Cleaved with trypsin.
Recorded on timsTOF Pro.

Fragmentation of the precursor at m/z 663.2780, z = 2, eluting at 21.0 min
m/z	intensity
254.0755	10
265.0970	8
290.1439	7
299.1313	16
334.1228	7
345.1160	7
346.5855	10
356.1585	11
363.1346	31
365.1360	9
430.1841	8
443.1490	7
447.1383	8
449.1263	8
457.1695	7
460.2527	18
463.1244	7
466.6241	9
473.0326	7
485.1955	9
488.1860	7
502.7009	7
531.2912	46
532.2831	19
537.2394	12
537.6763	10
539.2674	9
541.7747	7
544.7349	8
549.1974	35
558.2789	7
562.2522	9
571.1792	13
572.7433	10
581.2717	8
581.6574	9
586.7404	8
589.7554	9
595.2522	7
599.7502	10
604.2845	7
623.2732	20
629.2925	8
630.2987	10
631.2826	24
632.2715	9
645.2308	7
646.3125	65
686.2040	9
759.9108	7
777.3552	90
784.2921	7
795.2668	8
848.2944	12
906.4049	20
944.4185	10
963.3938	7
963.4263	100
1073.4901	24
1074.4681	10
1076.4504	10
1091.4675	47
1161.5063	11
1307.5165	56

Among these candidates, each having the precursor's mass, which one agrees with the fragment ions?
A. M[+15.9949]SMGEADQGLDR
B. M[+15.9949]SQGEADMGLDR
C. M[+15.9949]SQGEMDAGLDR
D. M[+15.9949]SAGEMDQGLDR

C.

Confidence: 0.99
Peak assignments: 290.1439 y2, 345.1160 b3-H2O, 356.1585 b4-CH4SO, 363.1346 b3, 460.2527 y4, 531.2912 y5, 537.2394 y10-H2O++, 549.1974 b5, 589.7554 y11++, 629.2925 y6-NH3, 631.2826 p-CH4SO++, 646.3125 y6, 777.3552 y7, 795.2668 b7, 848.2944 b8-H2O, 906.4049 y8, 963.4263 y9, 1074.4681 y10-NH3, 1091.4675 y10, 1161.5063 y11-NH3